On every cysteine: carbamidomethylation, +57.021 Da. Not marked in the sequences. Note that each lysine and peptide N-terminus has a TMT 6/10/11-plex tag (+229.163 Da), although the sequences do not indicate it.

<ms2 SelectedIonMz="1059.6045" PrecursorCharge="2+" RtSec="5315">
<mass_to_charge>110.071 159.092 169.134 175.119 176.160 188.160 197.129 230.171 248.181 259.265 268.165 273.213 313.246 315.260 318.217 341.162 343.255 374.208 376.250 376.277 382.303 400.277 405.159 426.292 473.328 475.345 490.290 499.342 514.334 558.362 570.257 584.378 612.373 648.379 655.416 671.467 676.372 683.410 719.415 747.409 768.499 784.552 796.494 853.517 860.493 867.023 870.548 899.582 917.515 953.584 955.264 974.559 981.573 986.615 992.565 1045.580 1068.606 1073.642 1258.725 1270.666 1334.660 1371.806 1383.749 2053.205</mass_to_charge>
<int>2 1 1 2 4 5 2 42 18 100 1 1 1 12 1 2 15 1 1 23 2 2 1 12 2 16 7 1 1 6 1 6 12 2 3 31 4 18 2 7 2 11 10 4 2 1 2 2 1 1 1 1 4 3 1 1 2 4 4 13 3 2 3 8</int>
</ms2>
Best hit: LM(ox)WALGQSSDLPVVK
Match probability: 99%
Calculated monoisotopic mass: 2117.1960 Da; Mass error: -0.8 ppm; Intensity explained: 60%; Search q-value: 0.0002; Protein match: L-asparaginase 1 (ansA, P26900); Location: 302-316; Species: Bacillus subtilis; Precursor neutral mass: 2117.194 Da
Annotated peaks:
  376.277 y1
  475.345 y2
  671.467 y4
  784.552 y5
  899.582 y6
  986.615 y7
  1073.642 y8
  1258.725 y10
  1371.806 y11
  343.255 b1
  490.290 b2
  676.372 b3
  747.409 b4
  860.493 b5
  917.515 b6
  1045.580 b7
  1334.660 b10
  426.292 b2-CH4SO
  612.373 b3-CH4SO
  683.410 b4-CH4SO
  796.494 b5-CH4SO
  853.517 b6-CH4SO
  981.573 b7-CH4SO
  1068.606 b8-CH4SO
  1270.666 b10-CH4SO
  1383.749 b11-CH4SO
  315.260 a1
  648.379 a3
  719.415 a4
  405.159 internal M(ox)WA
  159.092 imm. W
  230.171 intact tag

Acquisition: Species: Bacillus subtilis PY79. Experimental condition: strain: PY79; material: mature spores; extract: high pH reversed-phase peptide fraction; fraction: 7. Enzymatic digestion was performed using trypsin. The instrument in this experiment was Orbitrap Fusion.